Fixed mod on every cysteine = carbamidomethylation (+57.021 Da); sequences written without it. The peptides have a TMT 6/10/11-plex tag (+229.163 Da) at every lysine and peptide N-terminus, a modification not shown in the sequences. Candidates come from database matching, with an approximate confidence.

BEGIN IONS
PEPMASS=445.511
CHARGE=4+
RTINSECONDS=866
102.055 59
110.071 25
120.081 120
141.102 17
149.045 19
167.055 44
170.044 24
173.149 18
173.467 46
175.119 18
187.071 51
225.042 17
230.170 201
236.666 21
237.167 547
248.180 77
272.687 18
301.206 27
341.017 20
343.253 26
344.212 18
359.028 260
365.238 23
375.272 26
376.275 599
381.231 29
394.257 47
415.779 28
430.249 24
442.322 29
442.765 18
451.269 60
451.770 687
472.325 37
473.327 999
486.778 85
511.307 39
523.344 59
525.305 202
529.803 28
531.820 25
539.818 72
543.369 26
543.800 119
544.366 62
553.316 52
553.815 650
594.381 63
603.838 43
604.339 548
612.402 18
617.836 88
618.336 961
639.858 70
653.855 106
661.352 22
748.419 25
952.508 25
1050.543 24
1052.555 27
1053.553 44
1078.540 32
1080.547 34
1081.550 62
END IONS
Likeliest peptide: AEKDFGEAPK
How sure: 99%
Intensity explained: 68%
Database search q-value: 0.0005
Taxon: Chaetomium thermophilum
Order not fixed by the main ion series: none
Marked peaks:
ion	m/z
E immonium	102.055
F immonium	120.081
internal GE	187.071
tag ion	230.170
y2^2	237.167
y3^2	272.687
b1	301.206
y1	376.275
b3^2	394.257
b2	430.249
b4-H2O^2	442.765
b4^2	451.770
y2	473.327
b5^2	525.305
y3	544.366
b6^2	553.815
b7^2	618.336
b8^2	653.855

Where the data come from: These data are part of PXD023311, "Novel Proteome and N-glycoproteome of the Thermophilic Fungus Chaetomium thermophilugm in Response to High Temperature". The origin of the sample is Thermochaetoides thermophila. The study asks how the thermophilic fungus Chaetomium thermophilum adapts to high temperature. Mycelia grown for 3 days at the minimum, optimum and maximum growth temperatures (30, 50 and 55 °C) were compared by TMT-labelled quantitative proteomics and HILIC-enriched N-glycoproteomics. Conditions of this sample: strain: CGMCC 3.17990; material: mycelium; medium: CCM medium; time: 3 days growth; temperature: 30, 50 and 55 °C mixed in one TMT set; fraction: 13. Protein cleavage by trypsin. Precursors were fragmented using HCD; instrument: Q Exactive Plus.